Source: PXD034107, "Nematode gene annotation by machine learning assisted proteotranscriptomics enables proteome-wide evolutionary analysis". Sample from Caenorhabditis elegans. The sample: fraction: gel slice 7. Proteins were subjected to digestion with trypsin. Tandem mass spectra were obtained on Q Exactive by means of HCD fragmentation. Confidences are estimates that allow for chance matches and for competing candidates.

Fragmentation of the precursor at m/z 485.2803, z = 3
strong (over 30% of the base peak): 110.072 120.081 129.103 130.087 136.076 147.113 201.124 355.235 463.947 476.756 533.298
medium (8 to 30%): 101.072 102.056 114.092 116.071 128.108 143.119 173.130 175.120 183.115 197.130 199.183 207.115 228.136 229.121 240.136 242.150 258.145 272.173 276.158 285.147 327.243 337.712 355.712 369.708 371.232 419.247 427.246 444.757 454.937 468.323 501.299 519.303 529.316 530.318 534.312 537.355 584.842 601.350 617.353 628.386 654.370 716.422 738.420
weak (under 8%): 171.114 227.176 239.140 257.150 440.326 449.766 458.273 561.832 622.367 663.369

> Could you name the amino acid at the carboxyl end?
K, lysine.

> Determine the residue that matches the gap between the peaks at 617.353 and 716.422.
The interval measures 99.069 and matches valine (V), residue mass 99.068.

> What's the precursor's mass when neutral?
That works out to 1452.819 Da: (m/z − 1.00728) × 3.

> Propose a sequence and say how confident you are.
{"RM(+15.99)LLAHVDLIEK": "99%"}

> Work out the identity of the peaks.
102.056 = Imm-E | 110.072 = Imm-H | 129.103 = y1-H2O | 130.087 = y1-NH3 | 147.113 = y1 | 199.183 = internal LL-CO | 201.124 = internal DL-CO | 227.176 = internal LL | 229.121 = internal DL | 257.150 = b4-NH3²⁺ | 258.145 = y2-H2O | 276.158 = y2 | 369.708 = b6²⁺ | 371.232 = y3-H2O | 419.247 = b7²⁺ | 427.246 = y7²⁺ | 463.947 = p-CH4SO³⁺ | 476.756 = b8²⁺ | 519.303 = y9²⁺ | 530.318 = b4 | 533.298 = b9²⁺ | 537.355 = b5-CH4SO | 601.350 = b5 | 617.353 = y5 | 654.370 = b11²⁺ | 716.422 = y6 | 738.420 = b6

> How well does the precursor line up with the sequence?
The error is +4.7 ppm relative to the theoretical m/z of 485.2780.

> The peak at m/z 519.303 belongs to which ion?
mz=519.303; ion=y9²⁺; description=the last 9 residues (LAHVDLIEK), charge 2+

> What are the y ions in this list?
y1, y2, y5, y6, y7 and y9.

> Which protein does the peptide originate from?
DNA-directed RNA polymerases I, II, and III subunit RPABC5 (rpb-10, Q9GR61), residues 47 to 58.